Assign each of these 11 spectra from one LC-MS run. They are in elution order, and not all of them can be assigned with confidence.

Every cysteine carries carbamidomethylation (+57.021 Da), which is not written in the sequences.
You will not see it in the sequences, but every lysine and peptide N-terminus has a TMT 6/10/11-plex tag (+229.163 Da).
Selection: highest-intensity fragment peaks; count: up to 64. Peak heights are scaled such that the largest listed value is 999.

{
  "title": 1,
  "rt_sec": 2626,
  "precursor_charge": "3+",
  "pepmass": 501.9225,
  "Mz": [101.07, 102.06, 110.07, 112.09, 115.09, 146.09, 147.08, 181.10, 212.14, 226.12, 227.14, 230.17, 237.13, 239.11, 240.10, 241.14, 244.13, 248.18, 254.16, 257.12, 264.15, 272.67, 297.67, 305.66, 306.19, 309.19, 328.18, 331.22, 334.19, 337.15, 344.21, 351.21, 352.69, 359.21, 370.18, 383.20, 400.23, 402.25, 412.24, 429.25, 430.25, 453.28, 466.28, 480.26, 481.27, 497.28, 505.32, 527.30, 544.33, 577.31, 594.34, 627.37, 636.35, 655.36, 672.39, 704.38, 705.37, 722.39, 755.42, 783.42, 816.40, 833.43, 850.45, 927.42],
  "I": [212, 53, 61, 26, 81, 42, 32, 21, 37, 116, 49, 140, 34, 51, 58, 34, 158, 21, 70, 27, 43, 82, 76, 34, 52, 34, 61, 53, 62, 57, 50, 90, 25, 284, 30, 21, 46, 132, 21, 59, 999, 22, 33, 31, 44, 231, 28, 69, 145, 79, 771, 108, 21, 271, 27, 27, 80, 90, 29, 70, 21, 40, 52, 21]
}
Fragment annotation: {"y2 +KE": 505.32, "y3 +M": 636.35, "y4++ +E": 383.20, "b1 +N": 344.21, "b2 +H": 481.27, "b2++": 241.14, "b3++ +E": 305.66, "b4++ +E": 370.18, "a2": 453.28, "imm(E)": 102.06, "imm(H)": 110.07, "tag ion": 230.17}
Interpretation: NHEEEMKE
P(correct): 0.70
Other candidates: something unlisted (confidence 0.30)
Measured neutral mass: 1502.746 Da

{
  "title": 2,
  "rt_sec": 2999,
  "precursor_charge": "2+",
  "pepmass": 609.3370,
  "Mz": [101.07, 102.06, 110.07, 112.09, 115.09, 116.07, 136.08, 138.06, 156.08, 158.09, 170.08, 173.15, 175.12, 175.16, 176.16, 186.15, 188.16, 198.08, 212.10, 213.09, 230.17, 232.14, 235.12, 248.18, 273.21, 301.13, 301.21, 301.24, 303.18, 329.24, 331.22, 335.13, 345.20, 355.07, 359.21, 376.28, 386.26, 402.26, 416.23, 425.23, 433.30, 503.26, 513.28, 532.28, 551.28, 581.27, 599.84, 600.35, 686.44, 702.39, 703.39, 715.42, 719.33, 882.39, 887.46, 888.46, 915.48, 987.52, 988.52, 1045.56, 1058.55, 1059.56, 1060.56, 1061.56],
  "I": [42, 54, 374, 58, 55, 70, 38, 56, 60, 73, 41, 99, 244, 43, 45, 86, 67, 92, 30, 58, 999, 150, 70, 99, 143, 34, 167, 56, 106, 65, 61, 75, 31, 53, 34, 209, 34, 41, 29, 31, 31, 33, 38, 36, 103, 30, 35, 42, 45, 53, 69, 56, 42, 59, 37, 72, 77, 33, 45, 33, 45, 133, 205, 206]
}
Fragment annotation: {"y1 +R": 175.12, "y2 +Q": 303.18, "y4 +AE": 503.26, "y8": 887.46, "b1 +T": 331.22, "b2 +A": 402.26, "b5 +IAE": 715.42, "y1-NH3": 158.09, "imm(Q)": 101.07, "imm(E)": 102.06, "imm(R-NH3)": 112.09, "tag ion": 230.17}
Interpretation: TAIAEAEQR
P(correct): 0.65
Other candidates: something unlisted (confidence 0.35)
Measured neutral mass: 1216.659 Da

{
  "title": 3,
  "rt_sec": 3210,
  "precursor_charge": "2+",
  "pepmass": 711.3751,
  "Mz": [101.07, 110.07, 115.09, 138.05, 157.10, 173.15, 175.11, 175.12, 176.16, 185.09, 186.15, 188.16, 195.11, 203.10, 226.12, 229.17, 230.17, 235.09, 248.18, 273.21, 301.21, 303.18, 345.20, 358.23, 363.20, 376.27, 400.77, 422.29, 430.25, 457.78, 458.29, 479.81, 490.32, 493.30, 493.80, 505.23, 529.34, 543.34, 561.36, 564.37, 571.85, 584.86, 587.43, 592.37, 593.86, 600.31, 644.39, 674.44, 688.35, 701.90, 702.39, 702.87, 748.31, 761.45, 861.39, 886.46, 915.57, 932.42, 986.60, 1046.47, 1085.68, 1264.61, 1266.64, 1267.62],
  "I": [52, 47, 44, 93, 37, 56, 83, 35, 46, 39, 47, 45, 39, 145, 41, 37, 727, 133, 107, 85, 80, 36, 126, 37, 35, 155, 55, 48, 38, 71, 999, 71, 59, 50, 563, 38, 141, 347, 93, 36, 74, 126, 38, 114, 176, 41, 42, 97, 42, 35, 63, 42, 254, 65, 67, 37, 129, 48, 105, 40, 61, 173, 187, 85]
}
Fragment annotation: {"y1 +K": 376.27, "y3 +YY": 702.39, "b1 +D": 345.20, "b2 +I": 458.29, "b6": 1046.47, "tag ion": 230.17}
Interpretation: DIM(+15.99)DYYK
P(correct): 0.95
Mods: oxidation on M3; Bond coverage: 4 of 6; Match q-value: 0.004; Species: Equus caballus; Measured neutral mass: 1420.736 Da; Cleavage: one end was not made by the enzyme; Order not fixed by the main ion series: M3-D4

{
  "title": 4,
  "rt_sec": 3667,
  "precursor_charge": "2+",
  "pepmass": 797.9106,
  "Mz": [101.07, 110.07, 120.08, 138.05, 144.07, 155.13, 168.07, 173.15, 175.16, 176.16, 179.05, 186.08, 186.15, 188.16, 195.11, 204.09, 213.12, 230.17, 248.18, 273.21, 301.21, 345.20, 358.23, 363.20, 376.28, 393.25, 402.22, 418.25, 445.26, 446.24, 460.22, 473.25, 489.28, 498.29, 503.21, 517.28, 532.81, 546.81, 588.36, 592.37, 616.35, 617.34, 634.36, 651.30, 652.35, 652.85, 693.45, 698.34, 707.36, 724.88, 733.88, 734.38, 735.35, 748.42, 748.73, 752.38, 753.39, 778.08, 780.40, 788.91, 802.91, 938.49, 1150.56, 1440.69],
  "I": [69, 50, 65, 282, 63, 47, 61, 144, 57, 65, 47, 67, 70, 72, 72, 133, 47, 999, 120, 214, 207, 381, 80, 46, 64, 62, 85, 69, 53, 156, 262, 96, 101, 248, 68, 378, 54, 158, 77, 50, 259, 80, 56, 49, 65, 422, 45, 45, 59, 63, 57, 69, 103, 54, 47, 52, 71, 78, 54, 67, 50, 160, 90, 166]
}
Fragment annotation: {"y5": 503.21, "b1 +D": 345.20, "b2 +D": 460.22, "b4 +FQ": 735.35, "b5++ +K": 546.81, "b7++ +PD": 652.85, "b9++ +GS": 724.88, "a4": 707.36, "parent-H2O++": 788.91, "internal-DFQK": 748.42, "imm(Q)": 101.07, "imm(F)": 120.08, "tag ion": 230.17}
Interpretation: DDFQKPDGSQ
P(correct): 0.98
Mods: only the fixed ones; Bond coverage: 6 of 9; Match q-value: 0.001; Species: Equus caballus; Measured neutral mass: 1593.807 Da; Cleavage: one end was not made by the enzyme; Order not fixed by the main ion series: F3-Q4, P6-D7, G8-S9

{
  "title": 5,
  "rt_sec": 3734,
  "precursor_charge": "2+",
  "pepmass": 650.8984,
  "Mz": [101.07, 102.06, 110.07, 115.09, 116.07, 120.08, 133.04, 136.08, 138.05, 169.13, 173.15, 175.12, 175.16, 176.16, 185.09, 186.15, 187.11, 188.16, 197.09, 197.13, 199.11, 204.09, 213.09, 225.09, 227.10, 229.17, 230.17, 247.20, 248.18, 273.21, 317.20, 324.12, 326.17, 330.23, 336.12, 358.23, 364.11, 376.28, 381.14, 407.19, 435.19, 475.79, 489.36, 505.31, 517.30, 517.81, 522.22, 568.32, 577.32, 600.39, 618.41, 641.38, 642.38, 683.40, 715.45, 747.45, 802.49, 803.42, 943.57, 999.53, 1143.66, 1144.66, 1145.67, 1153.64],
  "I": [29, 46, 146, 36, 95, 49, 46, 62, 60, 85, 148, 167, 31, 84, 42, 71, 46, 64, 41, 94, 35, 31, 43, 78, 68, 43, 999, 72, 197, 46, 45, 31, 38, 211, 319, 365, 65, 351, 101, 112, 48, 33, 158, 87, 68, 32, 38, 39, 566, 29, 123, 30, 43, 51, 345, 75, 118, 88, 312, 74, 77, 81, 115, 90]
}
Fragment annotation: {"y1 +K": 376.28, "y2 +E": 505.31, "y3 +I": 618.41, "y4 +E": 747.45, "y6 +PV": 943.57, "b1 +Q": 358.23, "b4 +PVE": 683.40, "y3-H2O": 600.39, "a1": 330.23, "parent-NH3++": 642.38, "imm(Q)": 101.07, "imm(E)": 102.06, "tag ion": 230.17}
Interpretation: QPVEIEK
P(correct): 0.98
Mods: only the fixed ones; Bond coverage: 5 of 6; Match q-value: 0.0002; Species: Equus caballus; Measured neutral mass: 1299.782 Da; Order not fixed by the main ion series: P2-V3

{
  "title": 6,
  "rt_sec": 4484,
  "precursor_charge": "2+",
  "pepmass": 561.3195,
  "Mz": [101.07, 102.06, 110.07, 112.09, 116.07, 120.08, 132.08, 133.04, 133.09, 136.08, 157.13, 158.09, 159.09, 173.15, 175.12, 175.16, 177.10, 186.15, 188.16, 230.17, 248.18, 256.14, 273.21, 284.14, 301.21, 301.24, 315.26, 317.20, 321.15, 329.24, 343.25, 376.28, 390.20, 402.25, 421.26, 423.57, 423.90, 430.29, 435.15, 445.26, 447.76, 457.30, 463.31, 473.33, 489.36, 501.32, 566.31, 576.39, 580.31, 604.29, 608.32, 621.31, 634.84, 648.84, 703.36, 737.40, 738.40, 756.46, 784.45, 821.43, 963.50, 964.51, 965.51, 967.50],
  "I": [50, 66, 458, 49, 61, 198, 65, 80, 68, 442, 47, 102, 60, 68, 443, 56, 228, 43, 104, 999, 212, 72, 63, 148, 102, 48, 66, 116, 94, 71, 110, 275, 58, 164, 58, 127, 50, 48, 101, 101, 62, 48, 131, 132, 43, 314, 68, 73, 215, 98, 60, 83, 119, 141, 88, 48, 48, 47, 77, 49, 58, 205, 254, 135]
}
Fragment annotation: {"y1 +R": 175.12, "y4 +PWY": 621.31, "y6 +TV": 821.43, "b1 +A": 301.21, "b2 +T": 402.25, "b3 +V": 501.32, "b5 +PW": 784.45, "y1-NH3": 158.09, "y2-NH3": 321.15, "y4-NH3": 604.29, "y5-NH3": 703.36, "a1": 273.21, "a3": 473.33, "a5": 756.46, "imm(R-NH3)": 112.09, "imm(Y)": 136.08, "imm(W)": 159.09, "tag ion": 230.17}
Interpretation: ATVPWYR
P(correct): 0.95
Mods: only the fixed ones; Bond coverage: 5 of 6; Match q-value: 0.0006; Species: Equus caballus; Measured neutral mass: 1120.624 Da; Order not fixed by the main ion series: P4-W5

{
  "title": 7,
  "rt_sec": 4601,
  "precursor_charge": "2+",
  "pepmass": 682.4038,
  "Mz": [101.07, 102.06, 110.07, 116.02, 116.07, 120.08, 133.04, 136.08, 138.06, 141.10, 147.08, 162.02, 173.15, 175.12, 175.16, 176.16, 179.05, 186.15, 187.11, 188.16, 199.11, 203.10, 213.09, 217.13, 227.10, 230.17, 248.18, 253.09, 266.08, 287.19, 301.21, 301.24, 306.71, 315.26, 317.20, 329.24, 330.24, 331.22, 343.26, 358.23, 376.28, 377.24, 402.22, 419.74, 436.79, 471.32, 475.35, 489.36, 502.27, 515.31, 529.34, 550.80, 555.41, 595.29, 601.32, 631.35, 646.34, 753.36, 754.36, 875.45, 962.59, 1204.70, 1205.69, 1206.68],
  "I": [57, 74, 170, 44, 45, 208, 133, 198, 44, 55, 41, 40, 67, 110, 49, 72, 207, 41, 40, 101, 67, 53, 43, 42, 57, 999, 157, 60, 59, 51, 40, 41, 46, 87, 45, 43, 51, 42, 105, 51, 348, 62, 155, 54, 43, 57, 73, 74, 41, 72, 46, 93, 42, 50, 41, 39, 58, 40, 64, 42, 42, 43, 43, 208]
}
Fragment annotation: {"y1 +K": 376.28, "y2 +L": 489.36, "y7": 962.59, "b1 +G": 287.19, "b2 +D": 402.22, "b3 +I": 515.31, "b4 +M": 646.34, "b7 +GTA": 875.45, "tag ion": 230.17}
Interpretation: GDIMGTALK
P(correct): 0.80
Other candidates: something unlisted (confidence 0.20)
Measured neutral mass: 1362.793 Da

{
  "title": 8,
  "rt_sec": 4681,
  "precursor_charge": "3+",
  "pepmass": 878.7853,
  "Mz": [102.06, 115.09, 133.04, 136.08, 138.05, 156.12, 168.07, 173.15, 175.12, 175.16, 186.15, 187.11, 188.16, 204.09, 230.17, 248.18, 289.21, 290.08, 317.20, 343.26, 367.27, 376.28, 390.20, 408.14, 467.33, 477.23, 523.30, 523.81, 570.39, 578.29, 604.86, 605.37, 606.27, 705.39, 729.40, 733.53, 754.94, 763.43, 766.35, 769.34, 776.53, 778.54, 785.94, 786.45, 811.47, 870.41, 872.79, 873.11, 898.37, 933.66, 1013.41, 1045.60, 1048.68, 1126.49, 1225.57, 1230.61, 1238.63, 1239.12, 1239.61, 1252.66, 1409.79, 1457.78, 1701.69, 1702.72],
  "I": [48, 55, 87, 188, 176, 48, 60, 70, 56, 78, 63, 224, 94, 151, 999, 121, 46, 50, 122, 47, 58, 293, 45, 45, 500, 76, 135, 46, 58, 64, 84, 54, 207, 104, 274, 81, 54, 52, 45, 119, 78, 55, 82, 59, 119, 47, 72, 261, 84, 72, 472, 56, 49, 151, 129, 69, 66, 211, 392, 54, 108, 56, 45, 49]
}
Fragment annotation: {"y1 +K": 376.28, "y2 +K": 733.53, "y2++": 367.27, "y4 +SL": 933.66, "y4++": 467.33, "y5 +D": 1048.68, "y6++ +C": 604.86, "y8 +SN": 1409.79, "y8++": 705.39, "y9++ +V": 754.94, "y10++ +L": 811.47, "b1 +S": 317.20, "b2 +C": 477.23, "b3 +E": 606.27, "b4 +Y": 769.34, "b5 +E": 898.37, "b6 +D": 1013.41, "b7 +L": 1126.49, "b8 +V": 1225.57, "b12": 1701.69, "a1": 289.21, "a3": 578.29, "parent-H2O+++": 872.79, "parent-NH3+++": 873.11, "internal-VS": 187.11, "internal-CE": 290.08, "internal-YED": 408.14, "imm(E)": 102.06, "imm(C(cam))": 133.04, "imm(Y)": 136.08, "tag ion": 230.17}
Interpretation: SCEYEDLVSNCDSLKK
P(correct): 0.99
Mods: only the fixed ones; Bond coverage: 13 of 15; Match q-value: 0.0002; Species: Equus caballus; Measured neutral mass: 2633.334 Da; Cleavage: one end was not made by the enzyme; Order not fixed by the main ion series: S9-N10, S13-L14

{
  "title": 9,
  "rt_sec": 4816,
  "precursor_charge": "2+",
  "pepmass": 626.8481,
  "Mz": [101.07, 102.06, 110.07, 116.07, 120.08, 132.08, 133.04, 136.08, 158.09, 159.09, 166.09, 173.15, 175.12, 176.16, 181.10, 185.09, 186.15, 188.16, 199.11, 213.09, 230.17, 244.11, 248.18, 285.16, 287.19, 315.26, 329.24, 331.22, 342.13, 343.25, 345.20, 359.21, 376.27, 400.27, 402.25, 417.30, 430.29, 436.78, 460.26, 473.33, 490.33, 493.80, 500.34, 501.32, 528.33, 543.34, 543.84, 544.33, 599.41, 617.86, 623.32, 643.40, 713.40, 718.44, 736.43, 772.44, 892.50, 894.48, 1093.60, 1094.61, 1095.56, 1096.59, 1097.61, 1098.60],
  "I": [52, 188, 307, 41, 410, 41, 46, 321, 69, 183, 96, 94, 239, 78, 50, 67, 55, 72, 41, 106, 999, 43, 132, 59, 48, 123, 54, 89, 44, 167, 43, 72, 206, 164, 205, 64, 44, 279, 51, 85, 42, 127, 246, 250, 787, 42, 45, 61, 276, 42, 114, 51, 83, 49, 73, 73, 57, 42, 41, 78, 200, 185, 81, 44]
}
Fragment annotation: {"y1 +R": 175.12, "y7": 894.48, "b1 +E": 359.21, "b2 +T": 460.26, "b3 +Y": 623.32, "b6 +IVG": 892.50, "y1-NH3": 158.09, "a1": 331.22, "imm(E)": 102.06, "imm(Y)": 136.08, "imm(W)": 159.09, "tag ion": 230.17}
Interpretation: ETYIVGWR
P(correct): 0.55
Other candidates: something unlisted (confidence 0.45)
Measured neutral mass: 1251.682 Da

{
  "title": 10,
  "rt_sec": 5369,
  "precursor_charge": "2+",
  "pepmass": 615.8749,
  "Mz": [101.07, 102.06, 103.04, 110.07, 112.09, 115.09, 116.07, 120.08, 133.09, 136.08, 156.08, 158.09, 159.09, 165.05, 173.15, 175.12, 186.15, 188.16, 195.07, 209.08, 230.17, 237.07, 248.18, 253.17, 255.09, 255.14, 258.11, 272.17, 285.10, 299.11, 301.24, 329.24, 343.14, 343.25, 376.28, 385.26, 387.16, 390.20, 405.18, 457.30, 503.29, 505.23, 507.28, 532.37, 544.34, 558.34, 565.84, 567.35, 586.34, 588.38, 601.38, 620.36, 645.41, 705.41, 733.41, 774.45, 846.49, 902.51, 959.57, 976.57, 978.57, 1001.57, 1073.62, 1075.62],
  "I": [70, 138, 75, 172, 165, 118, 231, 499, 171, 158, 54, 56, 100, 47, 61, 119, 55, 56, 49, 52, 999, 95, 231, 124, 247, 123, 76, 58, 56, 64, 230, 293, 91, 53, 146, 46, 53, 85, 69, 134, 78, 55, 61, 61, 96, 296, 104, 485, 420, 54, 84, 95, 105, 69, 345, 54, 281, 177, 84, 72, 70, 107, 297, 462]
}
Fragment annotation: {"y1 +P": 116.07, "y2 +R": 272.17, "y3 +L": 385.26, "y5 +FL": 645.41, "y6 +E": 774.45, "y7 +Q": 902.51, "b1 +V": 329.24, "b2 +Q": 457.30, "b3 +E": 586.34, "b4 +F": 733.41, "b5 +L": 846.49, "b6 +L": 959.57, "b7++ +R": 558.34, "y2-NH3": 255.14, "a1": 301.24, "a4": 705.41, "internal-QEF-H2O": 387.16, "internal-EFL": 390.20, "internal-QEF": 405.18, "imm(Q)": 101.07, "imm(E)": 102.06, "imm(R-NH3)": 112.09, "imm(F)": 120.08, "tag ion": 230.17}
Interpretation: VQEFLLRP
P(correct): 0.99
Mods: only the fixed ones; Bond coverage: 7 of 7; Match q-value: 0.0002; Species: Equus caballus; Measured neutral mass: 1229.735 Da; Cleavage: one end was not made by the enzyme; Order not fixed by the main ion series: none

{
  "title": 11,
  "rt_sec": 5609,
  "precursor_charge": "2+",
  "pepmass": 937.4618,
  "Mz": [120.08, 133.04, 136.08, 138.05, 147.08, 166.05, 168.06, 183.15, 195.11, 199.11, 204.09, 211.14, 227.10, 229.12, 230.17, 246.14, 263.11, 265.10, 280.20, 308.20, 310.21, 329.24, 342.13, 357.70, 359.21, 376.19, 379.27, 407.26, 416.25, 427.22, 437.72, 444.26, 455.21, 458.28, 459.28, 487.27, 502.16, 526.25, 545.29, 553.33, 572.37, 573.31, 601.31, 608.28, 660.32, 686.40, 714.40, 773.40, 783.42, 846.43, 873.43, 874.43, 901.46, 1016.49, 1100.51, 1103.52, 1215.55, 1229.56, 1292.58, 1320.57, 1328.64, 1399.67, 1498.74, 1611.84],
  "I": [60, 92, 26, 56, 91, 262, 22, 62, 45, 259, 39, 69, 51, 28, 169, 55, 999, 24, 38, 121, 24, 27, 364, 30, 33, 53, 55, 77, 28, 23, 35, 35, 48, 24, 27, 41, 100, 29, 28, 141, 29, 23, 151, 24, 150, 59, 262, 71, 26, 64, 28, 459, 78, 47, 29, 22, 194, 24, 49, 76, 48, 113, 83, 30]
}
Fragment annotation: {"y1 +M(+15.99)": 166.05, "y2 +P": 263.11, "y3 +I": 376.19, "b1 +E": 359.21, "b2 +Q": 487.27, "b3 +N": 601.31, "b4 +I": 714.40, "b5 +C": 874.43, "b7 +PE": 1100.51, "b8 +D": 1215.55, "b9 +L": 1328.64, "b10 +A": 1399.67, "b11 +V": 1498.74, "y2-CH4SO": 199.11, "a2": 459.28, "a3": 573.31, "a4": 686.40, "a5": 846.43, "internal-IP-CO": 183.15, "internal-IP": 211.14, "internal-PE": 227.10, "internal-DL": 229.12, "internal-VIP": 310.21, "internal-PED": 342.13, "internal-PEDL": 455.21, "internal-CPED": 502.16, "internal-PEDLA": 526.25, "imm(C(cam))": 133.04, "tag ion": 230.17}
Interpretation: EQNICPEDLAVIPM(+15.99)
P(correct): 0.95
Mods: oxidation on M14; Bond coverage: 12 of 13; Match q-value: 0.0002; Species: Equus caballus; Measured neutral mass: 1872.909 Da; Cleavage: one end was not made by the enzyme; Order not fixed by the main ion series: P6-E7

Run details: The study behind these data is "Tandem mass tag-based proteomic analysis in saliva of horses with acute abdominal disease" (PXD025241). Sample from Equus caballus. Sample details: material: saliva; mixed conditions: acute abdominal disease and healthy horses with pooled internal standard. Protease: trypsin. The measurements were made on Q Exactive Plus.